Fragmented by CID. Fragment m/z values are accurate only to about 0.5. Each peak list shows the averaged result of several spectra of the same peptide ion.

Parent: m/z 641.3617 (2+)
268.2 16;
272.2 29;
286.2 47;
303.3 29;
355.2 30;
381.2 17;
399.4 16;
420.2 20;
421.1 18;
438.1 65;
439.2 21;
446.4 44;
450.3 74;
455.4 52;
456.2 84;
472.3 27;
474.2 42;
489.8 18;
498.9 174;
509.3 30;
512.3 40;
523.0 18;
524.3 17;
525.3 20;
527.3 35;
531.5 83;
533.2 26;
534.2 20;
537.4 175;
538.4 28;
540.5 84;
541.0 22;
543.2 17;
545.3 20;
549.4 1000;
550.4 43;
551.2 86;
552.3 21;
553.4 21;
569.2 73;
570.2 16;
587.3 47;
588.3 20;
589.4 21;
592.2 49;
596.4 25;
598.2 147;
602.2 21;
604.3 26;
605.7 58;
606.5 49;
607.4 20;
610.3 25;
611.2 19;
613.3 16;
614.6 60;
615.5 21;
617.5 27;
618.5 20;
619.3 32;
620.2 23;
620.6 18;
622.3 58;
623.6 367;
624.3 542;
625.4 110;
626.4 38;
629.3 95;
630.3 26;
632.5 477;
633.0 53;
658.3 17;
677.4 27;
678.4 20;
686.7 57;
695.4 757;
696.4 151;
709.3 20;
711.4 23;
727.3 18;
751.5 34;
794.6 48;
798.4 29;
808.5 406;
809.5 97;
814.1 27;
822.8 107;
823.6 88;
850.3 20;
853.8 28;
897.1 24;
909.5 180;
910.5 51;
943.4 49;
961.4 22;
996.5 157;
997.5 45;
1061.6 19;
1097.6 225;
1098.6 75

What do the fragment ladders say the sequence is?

Given a precursor m/z of 641.3617 and a charge of 2+, the neutral mass equals 1280.709 Da.

Here is the y series, read from the C-terminus and starting from water plus a proton (19.018):
y2 303.3: +284.3 = a gap that fits F + H, or H + M(+15.99), or K/Q + R (order open)
y3 450.3: +147.0 = F
y4 537.4: +87.1 = S
y5 624.3: +86.9 = S
y6 695.4: +71.1 = A
y7 808.5: +113.1 = L/I
y8 909.5: +101.0 = T
y9 996.5: +87.0 = S
y10 1097.6: +101.1 = T
MH+ minus the last y ion: 184.1 = a gap that fits A + L/I, or P + S (order open)

b ladder, read from the N-terminal end, beginning with a proton (1.007):
b(n) 474.2: +473.2 = a stretch that the mass alone does not identify
b(n) 587.3: +113.1 = L/I

Reading, N- to C-terminus: <gap 184.1>TSTLASSF<gap 284.3> (unresolved stretches are given as masses). Read L as L or I.

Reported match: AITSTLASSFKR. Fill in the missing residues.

AI accounts for the 184.1 gap (calc. 184.121).
KR accounts for the 284.3 gap (calc. 284.196).
The peptide's calculated mass is 1280.709 Da.

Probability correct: 0.99
Annotation: {"y10++": 549.4, "y6": 695.4, "y5": 624.3, "parent-H2O++": 632.5, "y7": 808.5, "y10": 1097.6, "y8": 909.5, "y4": 537.4, "y9++": 498.9, "y9": 996.5, "y6 M+1": 696.4, "y5 M+1": 625.4, "y7 M+1": 809.5, "b5-H2O": 456.2, "y10-H2O++": 540.5, "y10 M+1": 1098.6, "y3": 450.3, "y8 M+1": 910.5, "b6": 587.3, "y9 M+1": 997.5, "b5": 474.2, "b4-H2O": 355.2, "y2": 303.3, "y4 M+1": 538.4, "y6-H2O": 677.4, "b6 M+1": 588.3}